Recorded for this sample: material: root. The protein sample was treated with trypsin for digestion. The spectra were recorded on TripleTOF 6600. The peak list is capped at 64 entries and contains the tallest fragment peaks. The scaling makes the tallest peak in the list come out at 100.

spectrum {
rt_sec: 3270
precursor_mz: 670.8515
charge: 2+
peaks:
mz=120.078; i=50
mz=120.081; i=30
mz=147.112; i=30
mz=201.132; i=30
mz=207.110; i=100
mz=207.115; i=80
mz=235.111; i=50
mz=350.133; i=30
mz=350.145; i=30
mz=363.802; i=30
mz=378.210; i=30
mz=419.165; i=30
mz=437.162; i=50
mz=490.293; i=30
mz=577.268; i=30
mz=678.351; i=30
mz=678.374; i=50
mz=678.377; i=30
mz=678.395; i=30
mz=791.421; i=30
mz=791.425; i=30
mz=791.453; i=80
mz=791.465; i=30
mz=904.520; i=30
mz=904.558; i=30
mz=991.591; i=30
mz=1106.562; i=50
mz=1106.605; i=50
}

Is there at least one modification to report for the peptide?
The answer is no.

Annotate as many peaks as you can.
a2 207.12; y7 791.45; b2 235.11; b4 437.16; y6 678.37; y10 1106.61; imm(F) 120.08; y1 147.11; b3 350.13; b4-H2O 419.17; y4 490.29; y8 904.52; y9 991.59

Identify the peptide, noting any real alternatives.
1. SFDSLLTSLTEK, very high

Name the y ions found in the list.
y1, y4, y6, y7, y8, y9 and y10.

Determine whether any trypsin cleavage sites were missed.
Missed sites: 0.